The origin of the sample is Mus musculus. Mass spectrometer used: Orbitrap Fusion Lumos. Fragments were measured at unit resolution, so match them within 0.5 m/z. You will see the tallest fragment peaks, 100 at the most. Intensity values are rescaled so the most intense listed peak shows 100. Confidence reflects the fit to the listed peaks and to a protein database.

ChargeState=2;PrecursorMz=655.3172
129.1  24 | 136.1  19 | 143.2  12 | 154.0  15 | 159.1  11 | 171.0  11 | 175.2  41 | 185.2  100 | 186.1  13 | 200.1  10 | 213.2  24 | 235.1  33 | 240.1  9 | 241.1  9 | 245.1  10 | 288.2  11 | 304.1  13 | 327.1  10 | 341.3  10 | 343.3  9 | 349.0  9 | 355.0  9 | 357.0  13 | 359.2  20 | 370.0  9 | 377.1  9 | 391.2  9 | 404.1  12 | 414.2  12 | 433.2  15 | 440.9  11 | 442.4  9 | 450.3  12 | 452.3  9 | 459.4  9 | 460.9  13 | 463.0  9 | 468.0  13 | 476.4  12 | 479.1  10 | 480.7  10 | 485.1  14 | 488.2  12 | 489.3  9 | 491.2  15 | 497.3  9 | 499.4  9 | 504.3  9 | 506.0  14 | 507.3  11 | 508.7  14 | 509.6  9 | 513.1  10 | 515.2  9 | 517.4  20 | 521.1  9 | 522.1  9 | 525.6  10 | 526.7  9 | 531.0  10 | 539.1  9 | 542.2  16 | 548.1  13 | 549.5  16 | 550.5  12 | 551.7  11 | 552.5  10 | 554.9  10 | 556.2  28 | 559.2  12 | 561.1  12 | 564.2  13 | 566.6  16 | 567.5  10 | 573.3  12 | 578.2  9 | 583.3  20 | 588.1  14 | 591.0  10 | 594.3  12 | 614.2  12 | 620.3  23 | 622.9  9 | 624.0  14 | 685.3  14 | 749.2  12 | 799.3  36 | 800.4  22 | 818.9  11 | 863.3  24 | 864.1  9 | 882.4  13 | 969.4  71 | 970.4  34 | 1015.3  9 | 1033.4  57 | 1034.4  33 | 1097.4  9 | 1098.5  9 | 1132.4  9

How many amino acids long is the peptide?
11 residues in total.

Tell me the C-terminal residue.
The residue is arginine (R).

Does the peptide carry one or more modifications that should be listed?
Yes, it has oxidation on M4 and oxidation on M8.

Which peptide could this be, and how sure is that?
IVSM[+15.9949]NENM[+15.9949]ALR [confident, 99%]

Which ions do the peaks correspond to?
175.2 y1; 185.2 a2; 213.2 b2; 288.2 y2; 341.3 y3-H2O; 359.2 y3; 488.2 y4-H2O; 620.3 y5; 749.2 y6; 863.3 y7; 864.1 y7 isotope; 1097.4 y9

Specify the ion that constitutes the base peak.
m/z 185.2 = a2; the first 2 residues (IV), charge 1+, minus CO.

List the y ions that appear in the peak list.
y1, y2, y3, y5, y6, y7 and y9.